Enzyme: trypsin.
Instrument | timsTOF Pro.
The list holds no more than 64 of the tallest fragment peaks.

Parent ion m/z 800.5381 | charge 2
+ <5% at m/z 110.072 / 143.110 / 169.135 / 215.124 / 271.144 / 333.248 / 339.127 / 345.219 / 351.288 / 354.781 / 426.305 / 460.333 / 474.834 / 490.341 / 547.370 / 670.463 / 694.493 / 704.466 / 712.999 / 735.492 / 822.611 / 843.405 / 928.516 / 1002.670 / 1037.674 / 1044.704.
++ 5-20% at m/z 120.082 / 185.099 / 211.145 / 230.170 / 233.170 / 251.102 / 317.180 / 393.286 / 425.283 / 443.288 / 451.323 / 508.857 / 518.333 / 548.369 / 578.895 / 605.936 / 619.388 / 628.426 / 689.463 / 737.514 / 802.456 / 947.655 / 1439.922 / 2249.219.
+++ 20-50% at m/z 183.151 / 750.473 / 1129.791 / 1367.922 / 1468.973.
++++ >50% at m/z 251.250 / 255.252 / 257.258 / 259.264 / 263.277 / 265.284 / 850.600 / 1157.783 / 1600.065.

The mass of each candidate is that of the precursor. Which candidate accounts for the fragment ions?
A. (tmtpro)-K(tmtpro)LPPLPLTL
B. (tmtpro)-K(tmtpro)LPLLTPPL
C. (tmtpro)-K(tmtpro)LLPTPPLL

A

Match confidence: confident
Fragment annotation:
* 1157.783 = b5
* 1600.065 = p
* 850.600 = b2
* 1367.922 = b7
* 750.473 = y7
* 1129.791 = a5
* 1468.973 = b8
* 737.514 = b1
* 947.655 = b3
* 443.288 = y4
* 518.333 = int. PPLPL
* 822.611 = a2
* 1044.704 = b4